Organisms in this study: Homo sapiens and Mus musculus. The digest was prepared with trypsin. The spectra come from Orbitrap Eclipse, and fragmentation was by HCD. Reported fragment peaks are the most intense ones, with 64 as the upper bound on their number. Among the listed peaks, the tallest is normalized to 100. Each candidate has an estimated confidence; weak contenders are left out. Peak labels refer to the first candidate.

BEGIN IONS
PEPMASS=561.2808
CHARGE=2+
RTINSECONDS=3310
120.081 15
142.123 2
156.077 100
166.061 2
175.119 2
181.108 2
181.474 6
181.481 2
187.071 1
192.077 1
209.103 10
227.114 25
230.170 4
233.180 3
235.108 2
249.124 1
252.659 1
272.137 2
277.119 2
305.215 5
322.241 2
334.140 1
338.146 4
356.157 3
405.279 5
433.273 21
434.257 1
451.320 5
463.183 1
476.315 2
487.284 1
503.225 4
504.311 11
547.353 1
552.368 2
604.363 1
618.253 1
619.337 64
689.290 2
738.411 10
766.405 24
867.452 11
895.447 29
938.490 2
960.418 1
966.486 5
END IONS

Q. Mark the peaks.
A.
* 156.077 = y1
* 619.337 = b3
* 895.447 = b5
* 227.114 = y2
* 766.405 = b4
* 433.273 = b1
* 120.081 = immonium F
* 867.452 = a5
* 504.311 = b2
* 209.103 = y2-H2O
* 738.411 = a4
* 405.279 = a1
* 305.215 = cleaved tag
* 966.486 = b6
* 503.225 = y4
* 338.146 = y3-H2O
* 356.157 = y3
* 277.119 = internal FE
* 476.315 = a2
* 689.290 = y6
* 938.490 = a6
* 187.071 = internal AD
* 249.124 = internal FE-CO
* 487.284 = b2-NH3
* 618.253 = y5
* 463.183 = internal ADFE
* 334.140 = internal ADF

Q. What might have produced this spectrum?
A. [TMTpro]-QADFEAH
Confidence in the match: 99%
Also possible: none close

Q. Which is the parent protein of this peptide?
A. GMP synthase [glutamine-hydrolyzing] (GMPS, P49915, Homo sapiens), residues 590 to 596 (shared; other genes: 1).

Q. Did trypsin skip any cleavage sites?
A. Zero missed sites.

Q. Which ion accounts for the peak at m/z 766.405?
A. That's b4 at m/z 766.405, in other words the first 4 residues (QADF), charge 1+.